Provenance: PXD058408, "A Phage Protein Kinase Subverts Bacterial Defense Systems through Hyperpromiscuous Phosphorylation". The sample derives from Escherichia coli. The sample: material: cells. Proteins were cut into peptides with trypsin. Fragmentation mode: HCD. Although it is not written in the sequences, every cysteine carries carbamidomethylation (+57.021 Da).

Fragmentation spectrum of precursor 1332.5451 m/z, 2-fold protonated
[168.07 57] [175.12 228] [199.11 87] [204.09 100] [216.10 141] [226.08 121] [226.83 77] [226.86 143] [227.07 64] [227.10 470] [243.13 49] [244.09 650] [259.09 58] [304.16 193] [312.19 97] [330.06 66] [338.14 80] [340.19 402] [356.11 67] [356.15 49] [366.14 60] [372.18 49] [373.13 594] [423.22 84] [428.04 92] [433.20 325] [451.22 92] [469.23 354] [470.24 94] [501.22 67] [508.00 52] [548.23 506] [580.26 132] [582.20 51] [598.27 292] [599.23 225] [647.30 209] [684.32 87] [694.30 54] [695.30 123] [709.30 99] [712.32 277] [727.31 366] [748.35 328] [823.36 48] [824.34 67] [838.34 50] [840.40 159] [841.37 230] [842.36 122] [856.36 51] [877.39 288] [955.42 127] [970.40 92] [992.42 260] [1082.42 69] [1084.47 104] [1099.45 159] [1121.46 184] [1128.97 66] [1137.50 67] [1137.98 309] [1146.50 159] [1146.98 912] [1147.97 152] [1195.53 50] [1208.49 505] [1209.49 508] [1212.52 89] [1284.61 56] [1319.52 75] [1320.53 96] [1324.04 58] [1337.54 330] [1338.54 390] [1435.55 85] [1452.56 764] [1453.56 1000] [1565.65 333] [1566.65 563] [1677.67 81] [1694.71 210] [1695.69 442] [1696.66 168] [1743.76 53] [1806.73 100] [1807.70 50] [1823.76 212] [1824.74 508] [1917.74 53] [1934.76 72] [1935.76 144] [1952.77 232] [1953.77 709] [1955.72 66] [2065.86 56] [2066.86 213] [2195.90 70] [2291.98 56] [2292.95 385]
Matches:
  NEEPEIEEEIDESEDETVDEER - firm, 99%
Molecular formula: C106H162N26O54; Calculated monoisotopic mass: 2663.0730 Da; Mass error: +1.0 ppm; Intensity explained: 64%; Backbone bonds with an ion: 18 of 21; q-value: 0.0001; From protein: Cell division protein DamX (damX, Q8X826); Residues the ladder does not order: N1-E2, P4-E5
Peak annotations:
y12 M+1 1453.56
y12 1452.56
b2 244.09
b3 373.13
y13 M+1 1566.65
y10 M+1 1209.49
y4 548.23
y10 1208.49
EP internal 227.10
PEI internal 340.19
y11 M+1 1338.54
PEIEEE internal 727.31
EPEI internal 469.23
y13 1565.65
y11 1337.54
y6 748.35
y3 433.20
PEIEE internal 598.27
y7 877.39
b6 712.32
y8 992.42
y16 1952.77
y1 175.12
b5 599.23
y5 647.30
y2 304.16
y9 1121.46
b9 1099.45
y16-NH3 1935.76
a2 216.10
b6-NH3 695.30
b2-H2O 226.08
y11-H2O M+1 1320.53
b8 970.40
b10 1212.52
EP-CO internal 199.11
a6 684.32
y12-NH3 1435.55
y14-NH3 1677.67
EEP-H2O internal 338.14
y11-H2O 1319.52
y16-H2O 1934.76
b9-NH3 1082.42
b3-NH3 356.11
b7-NH3 824.34
EIEE internal 501.22
b2-NH3 227.07
EE internal 259.09
y17 2065.86
b6-H2O 694.30
b5-NH3 582.20
EI internal 243.13
EEP internal 356.15
EIE internal 372.18